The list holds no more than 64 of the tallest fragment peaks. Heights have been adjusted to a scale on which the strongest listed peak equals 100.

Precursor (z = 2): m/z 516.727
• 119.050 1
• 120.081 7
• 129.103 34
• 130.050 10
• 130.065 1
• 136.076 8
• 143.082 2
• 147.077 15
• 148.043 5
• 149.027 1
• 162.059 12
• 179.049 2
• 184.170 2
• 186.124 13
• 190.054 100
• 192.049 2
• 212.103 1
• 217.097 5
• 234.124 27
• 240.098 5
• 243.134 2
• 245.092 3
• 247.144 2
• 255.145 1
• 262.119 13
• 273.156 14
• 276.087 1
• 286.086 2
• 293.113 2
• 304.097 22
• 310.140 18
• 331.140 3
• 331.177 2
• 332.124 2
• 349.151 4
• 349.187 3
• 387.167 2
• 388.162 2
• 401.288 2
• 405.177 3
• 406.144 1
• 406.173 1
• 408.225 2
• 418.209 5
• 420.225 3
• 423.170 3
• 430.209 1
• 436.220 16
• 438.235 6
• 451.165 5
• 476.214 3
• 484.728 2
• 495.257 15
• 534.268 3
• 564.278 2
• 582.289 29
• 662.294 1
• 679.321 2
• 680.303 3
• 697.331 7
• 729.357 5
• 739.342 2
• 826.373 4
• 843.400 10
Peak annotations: y1 +Q (147.077); y2 +Y (310.140); y3 +K (438.235); y4 +G (495.257); y5 +S (582.289); y6 +F (729.357); y7 +N (843.400); b1 +[Acetyl]-M[Oxidation] (190.054); b2 +N (304.097); b3 +F (451.165); y1-NH3 (130.050); y2-NH3 (293.113); y3-H2O (420.225); y5-H2O (564.278); y7-NH3 (826.373); b2-CH4SO (240.098); b2-H2O (286.086); b3-CH4SO (387.167); a1 (162.059); a3 (423.170); p-CH4SO^2 (484.728); int GK (186.124); int NF-CO (234.124); int SGK-H2O (255.145); int NF (262.119); int SGK (273.156); int NFS-H2O (331.140); int NFS (349.151); int GKY (349.187); int NFSG (406.173); int SGKY (436.220); immonium F (120.081); immonium Y (136.076)
Match: [Acetyl]-M[Oxidation]NFSGKYQ
Probability correct: 99%
Other contenders: none
Modified residues: acetylation on the N-terminus and oxidation on M1 | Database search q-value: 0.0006 | Precursor neutral mass: 1031.439 Da

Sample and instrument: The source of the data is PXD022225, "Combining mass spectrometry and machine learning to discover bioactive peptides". The origin of the sample is Mus musculus. The analysis was done without digesting the sample with a protease. The data were collected using HCD fragmentation.